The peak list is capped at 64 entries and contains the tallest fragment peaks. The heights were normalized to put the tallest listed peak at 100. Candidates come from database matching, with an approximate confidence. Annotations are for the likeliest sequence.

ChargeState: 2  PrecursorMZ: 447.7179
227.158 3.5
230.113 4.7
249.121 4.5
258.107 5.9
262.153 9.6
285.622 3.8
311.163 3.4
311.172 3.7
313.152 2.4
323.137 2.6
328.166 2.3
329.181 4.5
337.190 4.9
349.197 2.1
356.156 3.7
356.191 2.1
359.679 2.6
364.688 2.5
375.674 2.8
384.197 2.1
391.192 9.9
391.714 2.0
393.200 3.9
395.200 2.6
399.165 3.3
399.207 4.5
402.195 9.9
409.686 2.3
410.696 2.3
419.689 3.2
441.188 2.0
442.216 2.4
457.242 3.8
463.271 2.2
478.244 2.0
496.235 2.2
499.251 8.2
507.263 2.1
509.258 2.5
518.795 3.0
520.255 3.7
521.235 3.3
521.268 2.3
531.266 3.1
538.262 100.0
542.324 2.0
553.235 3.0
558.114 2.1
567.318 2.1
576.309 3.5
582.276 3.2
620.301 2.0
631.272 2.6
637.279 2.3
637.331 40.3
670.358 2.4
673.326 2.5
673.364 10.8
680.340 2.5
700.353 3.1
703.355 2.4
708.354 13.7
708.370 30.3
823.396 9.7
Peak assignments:
m/z 262.153: y2+
m/z 391.192: y3+
m/z 538.262: y4+
m/z 637.331: y5+
m/z 708.370: y6+
m/z 823.396: y7+
m/z 258.107: b3+
m/z 520.255: y4-H2O+
m/z 521.235: y4-NH3+
m/z 620.301: y5-NH3+
m/z 230.113: a3+
Hits:
* ADAVFESR | 0.99
Mods: none
Precursor error: -3.4 ppm
Bonds covered: 6 of 7
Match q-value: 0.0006
Protein: Polar localization protein TipN (tipN, A0A0H3C899)
Residues: 543-550
Organism: Caulobacter vibrioides

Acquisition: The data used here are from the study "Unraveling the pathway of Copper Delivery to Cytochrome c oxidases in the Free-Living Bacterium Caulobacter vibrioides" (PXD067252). Organism(s): Caulobacter vibrioides NA1000. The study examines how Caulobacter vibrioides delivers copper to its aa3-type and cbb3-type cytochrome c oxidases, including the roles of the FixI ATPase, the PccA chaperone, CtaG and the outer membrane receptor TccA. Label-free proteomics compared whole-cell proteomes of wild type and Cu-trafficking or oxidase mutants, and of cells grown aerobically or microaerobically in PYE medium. The protease used was trypsin. The instrument was timsTOF Pro.